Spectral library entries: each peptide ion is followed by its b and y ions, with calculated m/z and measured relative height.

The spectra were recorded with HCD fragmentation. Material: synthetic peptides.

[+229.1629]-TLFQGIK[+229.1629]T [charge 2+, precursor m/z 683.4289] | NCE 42
331.218	100	b1
444.302	68	b2
477.323	47	y2
590.407	16	y3
591.370	48	b3
623.900	10	b7^2
647.429	48	y4
719.429	33	b4
775.488	23	y5
776.450	56	b5
889.534	23	b6
922.556	21	y6
1035.640	12	y7

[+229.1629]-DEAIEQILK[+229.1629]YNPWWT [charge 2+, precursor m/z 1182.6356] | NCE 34
306.145	5	y2
345.197	21	b1
474.240	26	b2
492.224	1	y3
545.277	32	b3
589.277	12	y4
658.361	22	b4
703.320	2	y5
749.948	41	b9^2
787.404	19	b5
831.479	25	b10^2
888.501	100	b11^2
915.462	22	b6
937.027	19	b12^2
1028.546	17	b7
1030.067	24	b13^2
1123.107	8	b14^2
1141.630	10	b8
1223.641	4	y7
1336.725	3	y8
1449.809	1	y9
1498.888	5	b9
1577.868	1	y10
1661.951	2	b10
1706.910	1	y11
1775.994	4	b11

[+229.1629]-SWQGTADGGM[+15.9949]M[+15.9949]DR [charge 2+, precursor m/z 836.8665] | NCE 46
175.119	100	y1
290.146	22	y2
317.202	71	b1
437.181	3	y3
503.282	31	b2
631.340	29	b3
688.362	17	b4
789.409	14	b5
860.446	5	b6
975.473	15	b7
1032.495	5	b8
1089.516	9	b9

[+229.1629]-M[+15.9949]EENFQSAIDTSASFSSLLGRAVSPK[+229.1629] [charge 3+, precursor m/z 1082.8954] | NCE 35
376.276	33	y1
377.206	11	b1
472.298	7	y7^2
473.328	70	y2
506.248	8	b2
528.840	5	y8^2
560.361	43	y3
585.382	5	y9^2
628.898	6	y10^2
635.291	9	b3
659.429	15	y4
672.414	9	y11^2
730.466	18	y5
745.948	6	y12^2
749.334	16	b4
789.464	11	y13^2
824.983	11	y14^2
886.567	3	y6
896.402	13	b5
919.023	100	y16^2
943.589	14	y7
976.536	28	y17^2
1068.597	26	y19^2
1111.493	4	b7
1112.113	35	y20^2
1169.757	4	y9
1176.142	22	y21^2
1249.676	17	y22^2
1256.789	8	y10
1295.614	7	b9
1306.698	16	y23^2
1343.821	14	y11
1371.219	9	y24^2
1410.641	9	b10
1490.889	11	y12
1577.921	11	y13
1648.958	4	y14

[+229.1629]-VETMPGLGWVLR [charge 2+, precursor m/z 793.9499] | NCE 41
175.119	95	y1
288.203	12	y2
329.239	51	b1
387.271	6	y3
458.281	100	b2
559.329	71	b3
573.351	4	y4
630.372	13	y5
690.369	69	b4
743.456	6	y6
800.478	7	y7
844.444	33	b6
897.531	61	y8
957.528	22	b7
1014.549	53	b8
1028.571	17	y9
1129.619	32	y10
1200.628	6	b9
1258.661	36	y11

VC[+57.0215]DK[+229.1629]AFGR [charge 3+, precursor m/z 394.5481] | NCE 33
175.119	8	y1
232.140	4	y2
260.106	4	b2
375.133	1	b3
379.209	7	y3
404.256	34	y5^2
450.246	13	y4
461.769	67	y6^2
541.784	100	y7^2

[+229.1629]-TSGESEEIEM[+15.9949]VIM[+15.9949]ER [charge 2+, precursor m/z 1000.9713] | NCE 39
175.119	74	y1
304.162	25	y2
331.218	54	b1
418.250	25	b2
475.271	14	b3
604.314	49	b4
663.349	10	y5
691.346	18	b5
820.389	41	b6
949.431	100	b7
1062.515	37	b8
1191.558	36	b9

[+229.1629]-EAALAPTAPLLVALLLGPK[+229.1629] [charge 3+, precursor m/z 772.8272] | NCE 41
376.276	38	y1
430.250	2	b2
473.328	68	y2
501.287	14	b3
530.350	100	y3
614.371	33	b4
643.434	27	y4
685.408	98	b5
756.518	11	y5
869.602	3	y6
883.509	12	b7
940.639	3	y7
954.546	70	b8
1164.683	8	b10

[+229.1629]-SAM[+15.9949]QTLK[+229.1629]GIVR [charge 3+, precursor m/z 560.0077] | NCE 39
175.119	100	y1
274.187	7	y2
317.202	15	b1
388.239	15	b2
401.279	7	y5^2
444.293	11	y4
457.821	37	y6^2
508.345	7	y7^2
535.275	7	b3
572.374	22	y8^2
617.865	7	b7^2
646.376	19	b8^2
702.918	11	b9^2
752.452	7	b10^2
801.551	4	y5

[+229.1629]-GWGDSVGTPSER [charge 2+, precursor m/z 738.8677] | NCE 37
175.119	67	y1
287.192	33	b1
304.162	6	y2
391.194	2	y3
473.271	14	b2
488.246	27	y4
530.292	8	b3
589.294	4	y5
645.319	88	b4
646.315	33	y6
732.351	37	b5
745.384	8	y7
831.420	22	b6
832.416	100	y8
888.441	33	b7
947.443	6	y9
989.489	35	b8
1004.464	20	y10
1173.574	4	b10
1190.544	12	y11

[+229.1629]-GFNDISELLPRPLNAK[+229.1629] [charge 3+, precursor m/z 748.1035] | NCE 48
287.192	27	b1
376.276	38	y1
434.260	13	b2
447.313	20	y2
548.303	15	b3
561.356	15	y3
663.330	100	b4
674.440	9	y4
771.493	35	y5
776.414	14	b5
863.446	23	b6
992.489	34	b7
1024.646	9	y7
1105.573	12	b8
1466.889	8	y11

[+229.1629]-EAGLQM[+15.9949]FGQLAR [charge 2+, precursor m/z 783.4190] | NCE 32
175.119	90	y1
246.156	11	y2
359.213	100	b1
430.250	46	b2
487.271	33	b3
544.320	23	y5
600.355	52	b4
691.389	22	y6
728.414	69	b5
838.424	7	y7
875.449	22	b6
966.483	7	y8
1022.518	9	b7
1079.539	11	b8
1136.588	12	y10
1207.625	37	y11
1320.682	7	b10
1391.719	15	b11

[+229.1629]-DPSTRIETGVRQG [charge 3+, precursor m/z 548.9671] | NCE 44
204.098	5	y2
345.197	100	b1
360.199	6	y3
393.719	8	b5^2
442.250	12	b2
459.267	4	y4
508.286	2	y9^2
514.782	8	b7^2
516.289	13	y5
529.282	18	b3
558.810	4	y10^2
565.306	5	b8^2
593.817	23	b9^2
602.326	5	y11^2
617.337	27	y6
630.330	8	b4
643.351	7	b10^2
650.852	68	y12^2
746.379	21	y7
859.463	15	y8
1186.627	5	b9